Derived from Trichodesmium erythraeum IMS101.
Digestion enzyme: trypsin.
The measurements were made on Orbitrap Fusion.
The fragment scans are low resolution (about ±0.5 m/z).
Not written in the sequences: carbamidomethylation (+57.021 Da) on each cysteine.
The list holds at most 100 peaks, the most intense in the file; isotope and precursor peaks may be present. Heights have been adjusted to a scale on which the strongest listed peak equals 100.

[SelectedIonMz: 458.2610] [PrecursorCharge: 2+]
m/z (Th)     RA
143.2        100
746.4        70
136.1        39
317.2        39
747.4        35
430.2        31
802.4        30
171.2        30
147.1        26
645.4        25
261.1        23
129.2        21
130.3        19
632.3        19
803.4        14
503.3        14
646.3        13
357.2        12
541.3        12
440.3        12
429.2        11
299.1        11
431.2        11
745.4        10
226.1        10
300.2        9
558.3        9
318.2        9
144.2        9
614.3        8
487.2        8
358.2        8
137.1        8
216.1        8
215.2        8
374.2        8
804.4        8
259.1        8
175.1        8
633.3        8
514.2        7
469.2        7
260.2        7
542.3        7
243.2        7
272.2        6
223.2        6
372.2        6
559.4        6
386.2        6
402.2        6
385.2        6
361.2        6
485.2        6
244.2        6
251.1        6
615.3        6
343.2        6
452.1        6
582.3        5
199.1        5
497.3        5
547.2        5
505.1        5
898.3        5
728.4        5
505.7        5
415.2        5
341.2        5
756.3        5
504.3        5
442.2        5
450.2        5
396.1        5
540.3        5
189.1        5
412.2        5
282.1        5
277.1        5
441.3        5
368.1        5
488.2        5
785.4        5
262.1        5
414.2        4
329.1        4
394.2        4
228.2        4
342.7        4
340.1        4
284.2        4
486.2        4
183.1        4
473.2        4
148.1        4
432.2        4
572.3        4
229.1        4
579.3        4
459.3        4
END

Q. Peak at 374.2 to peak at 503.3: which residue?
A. For a gap of 129.1, the match is glutamate (E), with residue mass 129.0.

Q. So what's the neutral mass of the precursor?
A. Subtract 1.00728 from the m/z and multiply the result by 2: 914.507 Da.

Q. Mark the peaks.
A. 143.2 -> a2 | 147.1 -> y1 | 171.2 -> b2 | 261.1 -> y2 | 284.2 -> b3 | 357.2 -> y3-NH3 | 374.2 -> y3 | 485.2 -> y4-H2O | 503.3 -> y4 | 504.3 -> y4 isotope | 614.3 -> y5-H2O | 632.3 -> y5 | 633.3 -> y5 isotope | 728.4 -> y6-NH3 | 745.4 -> y6 | 785.4 -> y7-NH3 | 802.4 -> y7 | 803.4 -> y7 isotope

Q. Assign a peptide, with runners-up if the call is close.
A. LGIEELNK - near certain

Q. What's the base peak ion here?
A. The signal at m/z 143.2 is annotated a2: the first 2 residues (LG), charge 1+, minus CO.

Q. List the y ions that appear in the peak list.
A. y1, y2, y3, y4, y5, y6 and y7.